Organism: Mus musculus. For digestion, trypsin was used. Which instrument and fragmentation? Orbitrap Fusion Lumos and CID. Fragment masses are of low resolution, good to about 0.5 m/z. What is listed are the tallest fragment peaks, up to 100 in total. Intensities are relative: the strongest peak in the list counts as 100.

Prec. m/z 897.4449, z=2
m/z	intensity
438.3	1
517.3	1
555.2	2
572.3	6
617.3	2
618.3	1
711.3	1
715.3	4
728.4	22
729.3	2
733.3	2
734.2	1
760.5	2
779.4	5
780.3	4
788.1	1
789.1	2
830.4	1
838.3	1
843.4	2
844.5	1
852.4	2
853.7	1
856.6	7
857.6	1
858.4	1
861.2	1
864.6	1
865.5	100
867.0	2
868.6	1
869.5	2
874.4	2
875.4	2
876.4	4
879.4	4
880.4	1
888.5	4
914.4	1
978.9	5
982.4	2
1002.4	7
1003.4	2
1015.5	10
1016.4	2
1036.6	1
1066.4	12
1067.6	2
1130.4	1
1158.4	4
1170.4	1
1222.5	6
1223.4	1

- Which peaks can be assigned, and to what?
  - 572.3: y5
- 728.4: y7
- 729.3: y7 13C
- 779.4: b5
- 843.4: y8
- 844.5: y8 13C
- 888.5: precursor-18^2
- 1015.5: y10
- 1016.4: y10 13C
- 1066.4: b8
- 1067.6: b8 13C
- 1222.5: b10
- 1223.4: b10 13C

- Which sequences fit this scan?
  - (tmt)-SSLM(ox)DTADGVPVNSR [99%]

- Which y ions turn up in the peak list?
  y5, y7, y8 and y10.

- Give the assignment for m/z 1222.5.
  m/z 1222.5 represents b10, namely the first 10 residues (SSLMDTADGV), charge 1+.

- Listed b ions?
  b5, b8 and b10.